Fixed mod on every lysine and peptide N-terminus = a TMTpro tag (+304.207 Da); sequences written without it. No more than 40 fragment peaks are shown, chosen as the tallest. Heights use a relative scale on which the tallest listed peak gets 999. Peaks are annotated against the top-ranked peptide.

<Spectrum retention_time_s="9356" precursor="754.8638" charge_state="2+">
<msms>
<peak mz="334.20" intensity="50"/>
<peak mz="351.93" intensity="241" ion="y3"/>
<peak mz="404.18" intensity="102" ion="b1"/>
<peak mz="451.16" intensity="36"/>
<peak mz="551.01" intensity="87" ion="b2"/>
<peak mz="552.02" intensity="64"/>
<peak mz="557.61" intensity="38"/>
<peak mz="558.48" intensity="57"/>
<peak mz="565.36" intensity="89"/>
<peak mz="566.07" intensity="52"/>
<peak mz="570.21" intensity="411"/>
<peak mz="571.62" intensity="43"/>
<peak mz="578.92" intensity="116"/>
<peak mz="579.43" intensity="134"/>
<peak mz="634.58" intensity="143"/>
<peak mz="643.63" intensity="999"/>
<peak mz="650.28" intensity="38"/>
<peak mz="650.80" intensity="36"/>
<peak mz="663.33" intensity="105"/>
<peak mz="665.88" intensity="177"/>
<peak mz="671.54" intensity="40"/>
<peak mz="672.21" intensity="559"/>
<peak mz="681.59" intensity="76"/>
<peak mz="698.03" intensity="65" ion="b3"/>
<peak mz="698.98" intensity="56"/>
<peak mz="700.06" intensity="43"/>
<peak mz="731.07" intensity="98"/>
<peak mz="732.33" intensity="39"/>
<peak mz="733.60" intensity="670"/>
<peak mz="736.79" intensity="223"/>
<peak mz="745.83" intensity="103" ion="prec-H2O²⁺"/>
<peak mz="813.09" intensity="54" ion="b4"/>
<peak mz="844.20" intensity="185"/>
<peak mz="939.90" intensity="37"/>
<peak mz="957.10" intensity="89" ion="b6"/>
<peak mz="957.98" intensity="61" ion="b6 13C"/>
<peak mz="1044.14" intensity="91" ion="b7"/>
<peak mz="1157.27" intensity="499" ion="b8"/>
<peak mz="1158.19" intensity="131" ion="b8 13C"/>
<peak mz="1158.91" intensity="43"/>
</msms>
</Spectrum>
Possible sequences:
#1 VM[Oxidation]FDGSSIEGF (very strong, 99%)
Modified residues: oxidation on M2
Share of listed intensity explained: 25%
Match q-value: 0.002
Cleavage: one end was not made by the enzyme

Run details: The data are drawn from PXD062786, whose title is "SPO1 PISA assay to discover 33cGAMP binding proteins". Species sampled: Bacillus phage SPO1. Digested with trypsin. For these measurements the instrument was Orbitrap Eclipse and fragmentation was done by CID. Low-resolution MS/MS; allow 0.5 m/z on fragment masses.